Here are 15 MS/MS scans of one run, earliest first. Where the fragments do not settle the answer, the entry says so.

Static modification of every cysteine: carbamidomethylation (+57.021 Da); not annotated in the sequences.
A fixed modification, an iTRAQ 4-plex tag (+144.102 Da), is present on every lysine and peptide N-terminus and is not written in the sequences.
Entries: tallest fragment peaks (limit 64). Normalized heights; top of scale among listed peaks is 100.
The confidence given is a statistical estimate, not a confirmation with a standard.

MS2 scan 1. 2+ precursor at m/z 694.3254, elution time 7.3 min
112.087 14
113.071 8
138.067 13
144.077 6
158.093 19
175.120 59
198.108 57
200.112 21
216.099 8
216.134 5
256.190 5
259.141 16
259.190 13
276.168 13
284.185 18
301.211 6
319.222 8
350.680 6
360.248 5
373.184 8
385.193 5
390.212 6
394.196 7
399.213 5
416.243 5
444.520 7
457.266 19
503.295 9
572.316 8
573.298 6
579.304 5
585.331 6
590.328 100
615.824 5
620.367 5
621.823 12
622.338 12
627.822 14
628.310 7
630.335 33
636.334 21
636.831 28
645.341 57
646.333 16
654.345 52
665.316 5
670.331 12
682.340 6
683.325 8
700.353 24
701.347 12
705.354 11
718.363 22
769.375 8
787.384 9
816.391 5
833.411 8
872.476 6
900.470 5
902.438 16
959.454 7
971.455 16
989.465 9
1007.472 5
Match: RSS[Phospho]QDSLNTR [85%]; else RS[Phospho]SQDSLNTR [10%]
The doubt is over which residue is modified.
Peak labels under the best match: imm. R-NH3 112.087 | y1-NH3 158.093 | y1 175.120 | int. NT 216.099 | y2-NH3 259.141 | y2 276.168 | b1 301.211 | b5-H3PO4 2+ 350.680 | a2 360.248 | y3-NH3 373.184 | y3 390.212 | b6-H3PO4 2+ 394.196 | b3-H3PO4 457.266 | y4 503.295 | y5-H2O 572.316 | y5-NH3 573.298 | b4-H3PO4 585.331 | y5 590.328 | precursor-H3PO4 2+ 645.341 | b5-H3PO4 700.353 | b5-H3PO4 isotope 701.347 | y6 705.354 | b6-H3PO4 787.384 | y7-NH3 816.391 | y7 833.411 | b7-H3PO4 900.470 | y8-H3PO4 902.438 | y9-H3PO4 989.465

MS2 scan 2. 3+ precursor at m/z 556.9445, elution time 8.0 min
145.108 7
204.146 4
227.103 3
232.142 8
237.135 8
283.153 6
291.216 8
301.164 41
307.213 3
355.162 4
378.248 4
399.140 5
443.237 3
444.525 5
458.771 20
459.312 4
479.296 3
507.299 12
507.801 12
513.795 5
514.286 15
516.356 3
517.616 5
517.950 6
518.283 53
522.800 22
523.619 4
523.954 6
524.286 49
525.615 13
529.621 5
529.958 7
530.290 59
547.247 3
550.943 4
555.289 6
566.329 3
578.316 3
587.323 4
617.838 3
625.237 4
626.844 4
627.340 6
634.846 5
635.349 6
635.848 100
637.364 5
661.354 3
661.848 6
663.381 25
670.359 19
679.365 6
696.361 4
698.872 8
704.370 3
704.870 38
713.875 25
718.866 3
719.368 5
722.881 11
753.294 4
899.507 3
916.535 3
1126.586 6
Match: SS[Phospho]PEQPRPSTSK [99%]
Peak labels: cleaved tag 145.108 | a1 204.146 | int. PE 227.103 | b1 232.142 | y1 291.216 | b2-H3PO4 301.164 | int. PEQ 355.162 | y2 378.248 | b2 399.140 | y7 2+ 458.771 | y3 479.296 | y8-H2O 2+ 513.795 | y8-NH3 2+ 514.286 | y8 2+ 522.800 | precursor-H3PO4 3+ 524.286 | precursor-H2O 3+ 550.943 | y4 566.329 | y9-H2O 2+ 578.316 | y9 2+ 587.323 | b4 625.237 | y10-H2O 2+ 626.844 | y10-NH3 2+ 627.340 | y10 2+ 635.848 | y5 663.381 | y11-H3PO4 2+ 670.359 | b5 753.294 | y7-NH3 899.507 | y7 916.535

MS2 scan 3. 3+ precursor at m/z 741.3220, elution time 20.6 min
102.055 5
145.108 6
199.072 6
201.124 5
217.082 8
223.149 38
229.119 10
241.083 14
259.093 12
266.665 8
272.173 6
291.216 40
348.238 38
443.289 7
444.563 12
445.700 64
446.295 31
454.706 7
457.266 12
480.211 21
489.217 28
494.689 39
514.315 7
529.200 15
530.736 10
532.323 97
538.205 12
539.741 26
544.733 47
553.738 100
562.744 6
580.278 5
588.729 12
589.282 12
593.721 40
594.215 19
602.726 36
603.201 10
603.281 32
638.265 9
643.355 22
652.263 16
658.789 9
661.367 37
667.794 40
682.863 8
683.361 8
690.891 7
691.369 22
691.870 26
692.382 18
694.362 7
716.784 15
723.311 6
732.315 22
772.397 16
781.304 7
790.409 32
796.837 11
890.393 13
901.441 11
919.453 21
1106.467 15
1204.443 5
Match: S[Phospho]RSTCGDSEVEEESPGK [45%]; else SRS[Phospho]TCGDSEVEEESPGK [35%]; else SRST[Phospho]CGDSEVEEESPGK [15%]
The doubt is over which residue is modified.
Peak labels under the best match: imm. E 102.055 | cleaved tag 145.108 | int. SE-H2O 199.072 | int. EV-CO 201.124 | int. SE 217.082 | y3 2+ 223.149 | int. EV 229.119 | int. EE-H2O 241.083 | int. EE 259.093 | y4 2+ 266.665 | y1 291.216 | y2 348.238 | b7-H3PO4 2+ 445.700 | b3-H3PO4 457.266 | b8-H3PO4 2+ 489.217 | b7 2+ 494.689 | y4-H2O 514.315 | b8-H2O 2+ 529.200 | y4 532.323 | b8 2+ 538.205 | b9-H3PO4 2+ 553.738 | b9-H2O 2+ 593.721 | b9-NH3 2+ 594.215 | b9 2+ 602.726 | y5-H2O 643.355 | b10 2+ 652.263 | y5 661.367 | b11-H3PO4 2+ 667.794 | b11 2+ 716.784 | b12-H3PO4 2+ 732.315 | y6-H2O 772.397 | b12 2+ 781.304 | y6 790.409 | b13-H3PO4 2+ 796.837 | b7-H3PO4 890.393 | y7-H2O 901.441 | y7 919.453 | b9-H3PO4 1106.467 | b9 1204.443

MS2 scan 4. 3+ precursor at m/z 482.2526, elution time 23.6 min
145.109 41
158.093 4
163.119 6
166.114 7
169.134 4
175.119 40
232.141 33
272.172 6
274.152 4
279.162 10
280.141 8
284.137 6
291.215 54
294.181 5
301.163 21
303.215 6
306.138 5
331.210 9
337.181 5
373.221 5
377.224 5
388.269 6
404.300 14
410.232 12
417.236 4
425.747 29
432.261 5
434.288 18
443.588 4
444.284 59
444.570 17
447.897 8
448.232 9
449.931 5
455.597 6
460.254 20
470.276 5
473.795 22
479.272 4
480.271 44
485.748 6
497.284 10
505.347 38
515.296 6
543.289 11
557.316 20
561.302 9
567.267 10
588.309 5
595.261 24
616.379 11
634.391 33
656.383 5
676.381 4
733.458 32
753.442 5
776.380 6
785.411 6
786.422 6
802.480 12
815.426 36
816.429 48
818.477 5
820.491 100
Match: SS[Phospho]PVPPVPERR [95%]
Peak labels: cleaved tag 145.109 | y1-NH3 158.093 | y2 2+ 166.114 | y1 175.119 | b1 232.141 | y4 2+ 279.162 | int. PVP 294.181 | b2-H3PO4 301.163 | y6 2+ 377.224 | y7-NH3 2+ 417.236 | y7 2+ 425.747 | b4-H3PO4 497.284 | y9-NH3 2+ 515.296 | y4 557.316 | a4 567.267 | b4 595.261 | y5 656.383 | int. PPVPER 676.381 | y6 753.442

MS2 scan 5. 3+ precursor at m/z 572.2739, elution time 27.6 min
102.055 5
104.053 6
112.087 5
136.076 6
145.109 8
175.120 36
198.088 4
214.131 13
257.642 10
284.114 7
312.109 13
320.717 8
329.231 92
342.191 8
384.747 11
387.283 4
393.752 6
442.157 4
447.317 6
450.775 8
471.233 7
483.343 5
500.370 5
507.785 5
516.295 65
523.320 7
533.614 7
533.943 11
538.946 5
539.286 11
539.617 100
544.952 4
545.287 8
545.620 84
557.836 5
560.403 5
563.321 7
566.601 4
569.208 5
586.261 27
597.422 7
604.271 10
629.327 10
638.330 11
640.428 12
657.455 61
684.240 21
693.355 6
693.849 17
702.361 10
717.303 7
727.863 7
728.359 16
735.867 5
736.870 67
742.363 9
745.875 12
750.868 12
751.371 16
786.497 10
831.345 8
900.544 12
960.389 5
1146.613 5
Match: S[Phospho]QEDMNEPLKR [99%]
Peak labels: imm. E 102.055 | imm. M 104.053 | imm. R-NH3 112.087 | cleaved tag 145.109 | y1 175.120 | a1 284.114 | b1 312.109 | y4-NH3 2+ 320.717 | y4 2+ 329.231 | b2-H3PO4 342.191 | y5-H2O 2+ 384.747 | y5 2+ 393.752 | y2 447.317 | y6 2+ 450.775 | b3-H3PO4 471.233 | int. PLK 483.343 | y7-NH3 2+ 507.785 | y7 2+ 516.295 | precursor-H3PO4 3+ 539.617 | y3 560.403 | precursor-NH3 3+ 566.601 | b3 569.208 | b4-H3PO4 586.261 | y9-H2O 2+ 629.327 | y9 2+ 638.330 | y4-NH3 640.428 | y4 657.455 | b4 684.240 | y10-H2O 2+ 693.355 | y10-NH3 2+ 693.849 | y10 2+ 702.361 | b5-H3PO4 717.303 | y5 786.497 | b6-H3PO4 831.345 | y6 900.544 | b7-H3PO4 960.389 | y8 1146.613

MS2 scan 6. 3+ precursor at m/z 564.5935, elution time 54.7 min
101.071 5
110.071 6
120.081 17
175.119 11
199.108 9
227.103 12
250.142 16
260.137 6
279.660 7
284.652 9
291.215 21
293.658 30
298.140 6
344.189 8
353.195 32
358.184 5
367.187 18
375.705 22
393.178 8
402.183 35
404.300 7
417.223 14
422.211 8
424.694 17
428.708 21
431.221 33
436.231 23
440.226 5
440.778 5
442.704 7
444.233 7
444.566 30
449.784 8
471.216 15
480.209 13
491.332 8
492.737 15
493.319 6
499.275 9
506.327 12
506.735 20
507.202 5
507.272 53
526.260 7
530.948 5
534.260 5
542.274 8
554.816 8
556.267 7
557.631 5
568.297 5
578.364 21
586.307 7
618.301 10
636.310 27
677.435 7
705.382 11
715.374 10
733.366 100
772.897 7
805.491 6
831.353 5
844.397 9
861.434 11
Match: RES[Phospho]SFQPEAGFGR [90%]; else RESS[Phospho]FQPEAGFGR [5%]
The doubt is over which residue is modified.
Peak labels under the best match: imm. Q 101.071 | imm. F 120.081 | y1 175.119 | int. PE-CO 199.108 | int. PE 227.103 | b3-H3PO4 2+ 250.142 | b4-H3PO4 2+ 293.658 | int. PEA 298.140 | y7-H2O 2+ 358.184 | y7 2+ 367.187 | y8-H2O 2+ 422.211 | y8 2+ 431.221 | y4 436.231 | b6 2+ 480.209 | b3-H3PO4 499.275 | y5 507.272 | b4-H3PO4 586.307 | y6-H2O 618.301 | y6 636.310 | y7 733.366 | b5 831.353 | y8-NH3 844.397 | y8 861.434

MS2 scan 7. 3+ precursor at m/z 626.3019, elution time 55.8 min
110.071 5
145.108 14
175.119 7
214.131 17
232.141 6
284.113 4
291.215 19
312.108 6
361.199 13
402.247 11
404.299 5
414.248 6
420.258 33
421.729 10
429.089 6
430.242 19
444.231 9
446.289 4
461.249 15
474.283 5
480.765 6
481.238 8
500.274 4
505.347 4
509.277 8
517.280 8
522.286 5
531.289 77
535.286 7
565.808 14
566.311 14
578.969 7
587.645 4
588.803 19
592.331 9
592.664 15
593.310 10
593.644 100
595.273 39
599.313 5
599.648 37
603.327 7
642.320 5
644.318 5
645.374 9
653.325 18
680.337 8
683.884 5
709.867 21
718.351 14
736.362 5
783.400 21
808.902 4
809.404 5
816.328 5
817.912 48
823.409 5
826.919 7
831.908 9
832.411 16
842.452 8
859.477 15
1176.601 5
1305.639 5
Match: S[Phospho]FLEDTTPARDEK [99%]
Peak labels: cleaved tag 145.108 | a1 284.113 | y1 291.215 | b1 312.108 | b2-H3PO4 361.199 | y2-H2O 402.247 | y2 420.258 | y6-NH3 2+ 421.729 | y6 2+ 430.242 | b3-H3PO4 474.283 | y7 2+ 480.765 | y3-H2O 517.280 | y8-H2O 2+ 522.286 | y8 2+ 531.289 | y3 535.286 | y9 2+ 588.803 | precursor-H3PO4 3+ 593.644 | b4-H3PO4 603.327 | y10-H2O 2+ 644.318 | y10 2+ 653.325 | b11-H3PO4 2+ 680.337 | y11 2+ 709.867 | b5-H3PO4 718.351 | y12 2+ 783.400 | b5 816.328 | y6-NH3 842.452 | y6 859.477 | y9 1176.601 | y10 1305.639

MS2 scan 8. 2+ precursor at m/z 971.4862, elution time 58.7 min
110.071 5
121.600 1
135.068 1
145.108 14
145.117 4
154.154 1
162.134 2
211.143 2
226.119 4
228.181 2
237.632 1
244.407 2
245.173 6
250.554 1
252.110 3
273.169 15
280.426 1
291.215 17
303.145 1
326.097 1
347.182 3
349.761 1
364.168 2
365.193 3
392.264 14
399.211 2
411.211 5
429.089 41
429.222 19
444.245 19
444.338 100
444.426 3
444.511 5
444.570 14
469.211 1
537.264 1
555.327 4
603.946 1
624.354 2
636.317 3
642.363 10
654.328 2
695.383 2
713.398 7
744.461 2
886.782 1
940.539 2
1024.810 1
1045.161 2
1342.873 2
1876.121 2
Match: QSS[Phospho]PQLHNLASYTK [85%]; else QS[Phospho]SPQLHNLASYTK [10%]
The doubt is over which residue is modified.
Peak labels under the best match: imm. H 110.071 | cleaved tag 145.108 | a1 245.173 | b1 273.169 | y1 291.215 | int. LHN 365.193 | y2 392.264 | b3-H3PO4 429.222 | y3 555.327 | y4-H2O 624.354 | y4 642.363 | b5-H3PO4 654.328 | y5-H2O 695.383 | y5 713.398

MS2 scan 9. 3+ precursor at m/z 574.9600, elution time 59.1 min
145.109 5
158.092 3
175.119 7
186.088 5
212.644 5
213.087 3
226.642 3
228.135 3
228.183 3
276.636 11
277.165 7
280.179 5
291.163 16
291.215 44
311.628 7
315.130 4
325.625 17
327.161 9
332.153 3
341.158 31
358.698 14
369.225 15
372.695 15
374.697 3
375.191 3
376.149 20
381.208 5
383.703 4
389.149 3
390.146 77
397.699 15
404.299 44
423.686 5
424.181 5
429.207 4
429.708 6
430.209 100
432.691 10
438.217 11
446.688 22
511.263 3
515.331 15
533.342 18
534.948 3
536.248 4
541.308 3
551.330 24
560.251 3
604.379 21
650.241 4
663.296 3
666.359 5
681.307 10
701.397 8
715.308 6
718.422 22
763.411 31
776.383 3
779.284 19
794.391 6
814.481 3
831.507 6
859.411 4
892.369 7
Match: SS[Phospho]HNELLNAEIK [55%]; else S[Phospho]SHNELLNAEIK [40%]
The doubt is over which residue is modified.
Peak labels under the best match: cleaved tag 145.109 | int. NA-CO 158.092 | int. NA 186.088 | int. LN 228.135 | b4-H3PO4 2+ 276.636 | y1 291.215 | int. NAE 315.130 | b4 2+ 325.625 | b5-H3PO4 2+ 341.158 | b5 2+ 390.146 | b6-H3PO4 2+ 397.699 | y2 404.299 | b6 2+ 446.688 | b8-H3PO4 2+ 511.263 | y3-H2O 515.331 | y3 533.342 | b8 2+ 560.251 | y4 604.379 | b4 650.241 | b5-H3PO4 681.307 | y5-NH3 701.397 | y5 718.422 | b5 779.284 | b6-H3PO4 794.391 | y6-NH3 814.481 | y6 831.507 | b6 892.369

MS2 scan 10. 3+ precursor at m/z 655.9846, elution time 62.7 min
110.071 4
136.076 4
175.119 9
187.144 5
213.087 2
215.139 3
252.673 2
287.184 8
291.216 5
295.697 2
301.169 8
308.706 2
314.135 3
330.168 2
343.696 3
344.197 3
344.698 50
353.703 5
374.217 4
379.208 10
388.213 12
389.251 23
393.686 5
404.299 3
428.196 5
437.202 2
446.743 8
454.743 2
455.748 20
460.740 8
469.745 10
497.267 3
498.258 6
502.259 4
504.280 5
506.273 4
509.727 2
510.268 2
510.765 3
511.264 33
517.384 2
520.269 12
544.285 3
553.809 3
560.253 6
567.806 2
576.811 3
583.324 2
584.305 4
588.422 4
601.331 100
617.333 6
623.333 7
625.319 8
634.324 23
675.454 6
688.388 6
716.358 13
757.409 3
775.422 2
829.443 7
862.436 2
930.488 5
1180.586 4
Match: SKS[Phospho]DSYTLDPDTLR [90%]; else S[Phospho]KSDSYTLDPDTLR [10%]
The doubt is over which residue is modified.
Peak labels under the best match: imm. Y 136.076 | y1 175.119 | int. TL-CO 187.144 | int. DP 213.087 | int. TL 215.139 | b2 2+ 252.673 | b3-H3PO4 2+ 287.184 | y5 2+ 301.169 | int. PDT 314.135 | int. TLD 330.168 | b4-H3PO4 2+ 344.698 | b5-H3PO4 2+ 388.213 | y3 389.251 | b4 2+ 393.686 | b5-H2O 2+ 428.196 | b5 2+ 437.202 | b6-H3PO4 2+ 469.745 | y4 504.280 | b6-H2O 2+ 509.727 | b7-H3PO4 2+ 520.269 | b7-H2O 2+ 560.253 | b8-H3PO4 2+ 576.811 | y5-H2O 583.324 | y5-NH3 584.305 | y5 601.331 | precursor-H3PO4 3+ 623.333 | b9-H3PO4 2+ 634.324 | b4-H3PO4 688.388 | y6 716.358 | b5-H3PO4 775.422 | y7 829.443 | y8 930.488 | y10 1180.586

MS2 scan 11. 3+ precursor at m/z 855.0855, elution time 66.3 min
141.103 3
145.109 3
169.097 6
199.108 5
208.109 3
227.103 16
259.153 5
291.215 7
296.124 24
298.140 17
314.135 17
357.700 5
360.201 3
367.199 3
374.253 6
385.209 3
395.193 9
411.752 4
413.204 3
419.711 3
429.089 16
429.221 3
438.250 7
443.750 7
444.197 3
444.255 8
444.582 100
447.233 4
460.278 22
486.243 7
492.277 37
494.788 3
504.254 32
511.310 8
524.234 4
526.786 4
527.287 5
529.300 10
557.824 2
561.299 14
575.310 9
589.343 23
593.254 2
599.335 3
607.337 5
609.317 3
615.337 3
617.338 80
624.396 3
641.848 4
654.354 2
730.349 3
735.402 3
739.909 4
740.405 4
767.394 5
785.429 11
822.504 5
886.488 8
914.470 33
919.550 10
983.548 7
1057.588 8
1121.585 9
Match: NTSGLPAEPESVSS[Phospho]PPTLHM[Oxidation]K [90%]
Peak labels: cleaved tag 145.109 | b1 259.153 | y1 291.215 | int. PES-H2O 296.124 | int. PAE 298.140 | int. PES 314.135 | b2 360.201 | y2-CH4SO 374.253 | int. PAEP 395.193 | y6-CH4SO 2+ 411.752 | int. PESV 413.204 | b3-H2O 429.221 | y2 438.250 | y6 2+ 443.750 | y6 2+ isotope 444.255 | b3 447.233 | y7-CH4SO 2+ 460.278 | b4-H2O 486.243 | y7 2+ 492.277 | b4 504.254 | y3-CH4SO 511.310 | int. PAEPE 524.234 | y8-H3PO4 2+ 526.786 | y3 575.310 | a5 589.343 | b5 617.338 | y4-CH4SO 624.396 | b7 785.429 | y6-CH4SO 822.504 | y6 886.488 | b8 914.470 | y7-CH4SO 919.550 | y7 983.548

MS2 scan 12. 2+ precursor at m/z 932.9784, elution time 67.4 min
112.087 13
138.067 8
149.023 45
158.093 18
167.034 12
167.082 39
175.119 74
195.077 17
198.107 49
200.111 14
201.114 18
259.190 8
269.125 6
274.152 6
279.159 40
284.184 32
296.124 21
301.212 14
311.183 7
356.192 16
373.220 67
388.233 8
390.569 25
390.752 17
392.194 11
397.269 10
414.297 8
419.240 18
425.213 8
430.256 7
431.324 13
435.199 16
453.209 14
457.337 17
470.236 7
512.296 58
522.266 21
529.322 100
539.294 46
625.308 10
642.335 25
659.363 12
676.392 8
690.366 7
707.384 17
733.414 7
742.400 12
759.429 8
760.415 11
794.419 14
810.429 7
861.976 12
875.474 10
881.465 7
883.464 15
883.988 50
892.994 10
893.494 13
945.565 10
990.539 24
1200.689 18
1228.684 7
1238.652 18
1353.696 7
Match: RIDFTPVSPAPS[Phospho]PTR [99%]
Peak labels: imm. R-NH3 112.087 | y1-NH3 158.093 | y1 175.119 | b1 301.212 | y3-NH3 356.192 | y3 373.220 | b2-NH3 397.269 | b2 414.297 | b3-NH3 512.296 | b3 529.322 | y5-H3PO4 539.294 | b4-NH3 659.363 | b4 676.392 | y7-H3PO4 707.384 | b5-H2O 759.429 | b5-NH3 760.415 | y8-H3PO4 794.419 | precursor-H3PO4 2+ 883.988 | y9-H3PO4 893.494 | y10-H3PO4 990.539 | a10 1200.689 | b10 1228.684 | y12-H3PO4 1238.652 | y13-H3PO4 1353.696

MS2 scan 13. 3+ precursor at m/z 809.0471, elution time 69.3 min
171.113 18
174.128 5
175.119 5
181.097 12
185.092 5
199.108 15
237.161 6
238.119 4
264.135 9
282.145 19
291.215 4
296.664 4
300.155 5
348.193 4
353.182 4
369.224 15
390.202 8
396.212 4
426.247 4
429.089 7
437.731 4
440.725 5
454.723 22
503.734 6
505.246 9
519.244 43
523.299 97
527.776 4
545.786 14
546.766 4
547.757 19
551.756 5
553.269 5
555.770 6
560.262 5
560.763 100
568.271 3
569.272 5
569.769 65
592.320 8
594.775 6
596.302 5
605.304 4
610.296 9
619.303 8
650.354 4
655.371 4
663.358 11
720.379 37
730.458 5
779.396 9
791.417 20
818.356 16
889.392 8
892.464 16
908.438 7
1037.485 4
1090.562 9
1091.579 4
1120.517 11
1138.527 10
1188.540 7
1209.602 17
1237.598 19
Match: RYWEEETVPTTAGAS[Phospho]PGPPR [99%]
Peak labels: int. PT-CO 171.113 | y1 175.119 | int. PT-H2O 181.097 | int. PT 199.108 | int. PTT-H2O 282.145 | y6-H3PO4 2+ 296.664 | int. PTT 300.155 | y3 369.224 | b4 2+ 390.202 | y9-H3PO4 2+ 396.212 | y4 426.247 | b5 2+ 454.723 | b6 2+ 519.244 | y5 523.299 | y12-H3PO4 2+ 545.786 | b7-H2O 2+ 560.763 | b7 2+ 569.769 | y6-H3PO4 592.320 | y12 2+ 594.775 | b8-H2O 2+ 610.296 | b8 2+ 619.303 | b3 650.354 | y7-H3PO4 663.358 | y8-H3PO4 720.379 | b4 779.396 | y9-H3PO4 791.417 | y8 818.356 | y9 889.392 | y10-H3PO4 892.464 | b5 908.438 | b6 1037.485 | y12-H3PO4 1090.562 | y12-H3PO4 isotope 1091.579 | b7-H2O 1120.517 | b7 1138.527 | y12 1188.540 | a8 1209.602 | b8 1237.598

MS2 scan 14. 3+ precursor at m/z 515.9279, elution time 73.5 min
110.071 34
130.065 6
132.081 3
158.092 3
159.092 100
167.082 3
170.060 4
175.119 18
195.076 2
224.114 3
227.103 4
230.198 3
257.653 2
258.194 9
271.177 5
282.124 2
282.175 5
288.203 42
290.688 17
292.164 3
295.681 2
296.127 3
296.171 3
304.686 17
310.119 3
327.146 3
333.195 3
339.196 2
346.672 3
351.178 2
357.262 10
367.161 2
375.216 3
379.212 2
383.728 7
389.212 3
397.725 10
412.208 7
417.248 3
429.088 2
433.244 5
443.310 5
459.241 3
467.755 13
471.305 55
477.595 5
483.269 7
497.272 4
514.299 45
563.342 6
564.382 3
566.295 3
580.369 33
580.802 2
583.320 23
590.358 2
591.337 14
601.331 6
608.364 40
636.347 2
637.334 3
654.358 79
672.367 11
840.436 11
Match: IVNHWAS[Phospho]PELR [99%]
Peak labels: imm. H 110.071 | y1-NH3 158.092 | imm. W 159.092 | y1 175.119 | int. PE 227.103 | a1 230.198 | y4 2+ 257.653 | b1 258.194 | y2-NH3 271.177 | y2 288.203 | y5-H3PO4 2+ 292.164 | b4-H2O 2+ 295.681 | b4-NH3 2+ 296.171 | b4 2+ 304.686 | int. VNH 351.178 | b2 357.262 | b5-NH3 2+ 389.212 | b5 2+ 397.725 | y3 417.248 | b6 2+ 433.244 | a3 443.310 | b7-H3PO4 2+ 467.755 | b3 471.305 | precursor-H3PO4 3+ 483.269 | y4-NH3 497.272 | y4 514.299 | a4 580.369 | b9-H3PO4 2+ 580.802 | y5-H3PO4 583.320 | b4-H2O 590.358 | b4-NH3 591.337 | b4 608.364 | y6-H3PO4 654.358 | y7-H3PO4 840.436

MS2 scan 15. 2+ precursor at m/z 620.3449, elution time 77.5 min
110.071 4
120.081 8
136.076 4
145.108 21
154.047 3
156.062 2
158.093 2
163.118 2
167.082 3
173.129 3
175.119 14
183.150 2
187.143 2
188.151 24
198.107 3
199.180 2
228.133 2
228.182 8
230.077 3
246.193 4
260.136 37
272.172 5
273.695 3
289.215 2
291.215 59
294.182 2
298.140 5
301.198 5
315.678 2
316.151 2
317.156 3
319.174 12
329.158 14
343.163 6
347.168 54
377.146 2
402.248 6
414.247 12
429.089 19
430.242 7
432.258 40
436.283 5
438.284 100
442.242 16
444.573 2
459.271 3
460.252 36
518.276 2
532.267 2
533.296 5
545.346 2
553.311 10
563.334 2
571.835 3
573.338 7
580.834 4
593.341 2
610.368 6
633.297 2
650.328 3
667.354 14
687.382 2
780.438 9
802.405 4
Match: DSIINDFK [99%]
Peak labels: imm. F 120.081 | cleaved tag 145.108 | int. IN 228.133 | int. ND 230.077 | b1 260.136 | y1 291.215 | a2 319.174 | b2-H2O 329.158 | int. IND 343.163 | b2 347.168 | int. NDF 377.146 | a3 432.258 | y2 438.284 | b3-H2O 442.242 | b3 460.252 | a4 545.346 | y3 553.311 | b4 573.338 | y4-NH3 650.328 | y4 667.354 | b5 687.382 | y5 780.438 | b6 802.405

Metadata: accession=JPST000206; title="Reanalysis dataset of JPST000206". The specimen is from Homo sapiens. The proteins underwent trypsin digestion. Tandem mass spectra were obtained on LTQ Orbitrap Velos.